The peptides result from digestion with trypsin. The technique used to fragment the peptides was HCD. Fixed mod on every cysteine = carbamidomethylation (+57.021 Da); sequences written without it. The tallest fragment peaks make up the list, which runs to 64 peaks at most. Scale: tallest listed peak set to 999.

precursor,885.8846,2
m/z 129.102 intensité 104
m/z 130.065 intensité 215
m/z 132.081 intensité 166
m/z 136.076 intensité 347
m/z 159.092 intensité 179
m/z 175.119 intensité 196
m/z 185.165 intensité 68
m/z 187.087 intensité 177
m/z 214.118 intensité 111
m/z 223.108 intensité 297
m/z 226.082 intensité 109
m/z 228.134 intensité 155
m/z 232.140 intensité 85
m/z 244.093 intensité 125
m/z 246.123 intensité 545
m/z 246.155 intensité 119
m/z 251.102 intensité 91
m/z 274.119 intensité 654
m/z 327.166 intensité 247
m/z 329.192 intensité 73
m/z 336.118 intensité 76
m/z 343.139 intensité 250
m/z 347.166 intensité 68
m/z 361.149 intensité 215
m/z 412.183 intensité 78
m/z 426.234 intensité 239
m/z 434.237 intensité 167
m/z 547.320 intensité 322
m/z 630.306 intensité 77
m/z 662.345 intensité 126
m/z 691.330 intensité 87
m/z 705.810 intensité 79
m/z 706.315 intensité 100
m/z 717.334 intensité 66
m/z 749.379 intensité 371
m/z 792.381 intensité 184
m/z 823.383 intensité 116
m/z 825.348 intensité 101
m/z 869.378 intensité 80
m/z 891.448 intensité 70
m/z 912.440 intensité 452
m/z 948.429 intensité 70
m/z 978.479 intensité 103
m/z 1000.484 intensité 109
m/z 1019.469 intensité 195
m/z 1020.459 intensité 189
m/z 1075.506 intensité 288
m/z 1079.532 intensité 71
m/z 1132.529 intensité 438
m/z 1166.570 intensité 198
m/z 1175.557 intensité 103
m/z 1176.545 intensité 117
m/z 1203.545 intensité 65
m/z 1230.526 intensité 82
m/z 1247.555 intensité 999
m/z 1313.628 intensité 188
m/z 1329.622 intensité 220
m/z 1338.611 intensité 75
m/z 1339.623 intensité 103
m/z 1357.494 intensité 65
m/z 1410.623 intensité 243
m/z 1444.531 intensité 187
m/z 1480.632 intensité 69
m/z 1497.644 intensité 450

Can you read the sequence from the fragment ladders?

With m/z 885.8846 and charge 2+, the precursor has a neutral mass of 1769.755 Da.

y series | from C-terminus | start H2O + H+ (19.018):
y1 175.119: +156.101 = R
y2 246.155: +71.036 = A
y4 434.237: +188.082 = tentatively S + T, order unknown
y5 547.320: +113.083 = L/I
y6 662.345: +115.025 = D
y7 749.379: +87.034 = S
y8 912.440: +163.061 = Y
y9 1075.506: +163.066 = Y
y10 1132.529: +57.023 = G
y11 1247.555: +115.026 = maybe D
y12 1410.623: +163.068 = Y
y13 1497.644: +87.021 = S
Step from the final y ion to the whole peptide (MH+): 273.12 = tentatively C(+57.02) + L/I, or S + W, order unknown

We read the b series from the N-terminus, starting from a proton (1.007):
b2 274.119: +273.112 = tentatively C(+57.02) + L/I, or S + W, order unknown
b3 361.149: +87.030 = S

Sequence with mass gaps: <gap 273.112>SY<gap 115.026>GYYSDL<gap 188.082>AR. Each L may be isoleucine.

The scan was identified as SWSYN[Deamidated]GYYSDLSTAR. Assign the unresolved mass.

The gap of 273.112 is SW, calculated 273.111.
The gap of 115.026 is N[Deamidated], calculated 115.027.
The gap of 188.082 is ST, calculated 188.080.
The whole peptide comes to 1769.753 Da, against 1769.755 measured.

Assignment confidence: 0.99
Peak assignments: immonium Y at 136.076, immonium W at 159.092, y1 at 175.119, internal-SY-CO at 223.108, a2 at 246.123, y2 at 246.155, internal-SY at 251.102, b2 at 274.119, y3-H2O at 329.192, internal-YN[Deamidated]G at 336.118, b3-H2O at 343.139, b3 at 361.149, y4 at 434.237, y5 at 547.320, y6 at 662.345, y12++ at 705.810, y12++ isotope at 706.315, y7 at 749.379, y8 at 912.440, y9 at 1075.506, y10 at 1132.529, y11-NH3 at 1230.526, y11 at 1247.555, y12 at 1410.623, y13-NH3 at 1480.632, y13 at 1497.644